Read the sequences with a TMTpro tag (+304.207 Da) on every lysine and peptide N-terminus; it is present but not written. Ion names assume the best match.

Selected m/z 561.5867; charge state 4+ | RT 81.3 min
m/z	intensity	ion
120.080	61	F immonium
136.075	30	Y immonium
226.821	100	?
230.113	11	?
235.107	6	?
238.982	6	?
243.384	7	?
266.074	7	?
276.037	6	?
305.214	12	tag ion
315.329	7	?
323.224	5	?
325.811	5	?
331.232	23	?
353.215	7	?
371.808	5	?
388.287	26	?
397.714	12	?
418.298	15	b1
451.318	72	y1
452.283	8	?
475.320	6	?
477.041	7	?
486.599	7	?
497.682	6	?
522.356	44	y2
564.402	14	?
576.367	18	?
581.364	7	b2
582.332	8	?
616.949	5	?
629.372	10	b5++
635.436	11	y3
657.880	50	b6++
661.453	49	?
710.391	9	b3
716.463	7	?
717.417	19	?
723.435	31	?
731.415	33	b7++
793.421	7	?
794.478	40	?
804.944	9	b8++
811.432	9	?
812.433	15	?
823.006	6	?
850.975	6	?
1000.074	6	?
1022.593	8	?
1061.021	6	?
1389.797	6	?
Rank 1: LYEDKGFFLAK (99%)
PTMs: only the fixed ones
Mass error: -0.3 ppm
Explained intensity: 41%
Cleavages seen: 9 of 10
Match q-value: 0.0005
Species: Bdellovibrio bacteriovorus
Observed mass: 2242.318 Da
Residues whose order the peaks leave open: D4-K5

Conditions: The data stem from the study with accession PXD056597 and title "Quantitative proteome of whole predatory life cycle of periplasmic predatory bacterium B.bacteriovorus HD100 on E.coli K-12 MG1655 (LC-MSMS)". The sample analysed here came from Bdellovibrio bacteriovorus HD100. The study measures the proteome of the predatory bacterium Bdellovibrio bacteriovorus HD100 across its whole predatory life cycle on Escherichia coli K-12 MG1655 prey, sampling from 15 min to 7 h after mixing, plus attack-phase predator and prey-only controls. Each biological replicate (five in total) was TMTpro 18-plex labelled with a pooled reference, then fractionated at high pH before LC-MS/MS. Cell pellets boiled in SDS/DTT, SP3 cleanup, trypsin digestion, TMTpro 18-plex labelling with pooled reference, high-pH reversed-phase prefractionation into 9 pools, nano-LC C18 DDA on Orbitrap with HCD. Enzymatic digestion was performed using trypsin. Measured on Orbitrap Fusion Lumos.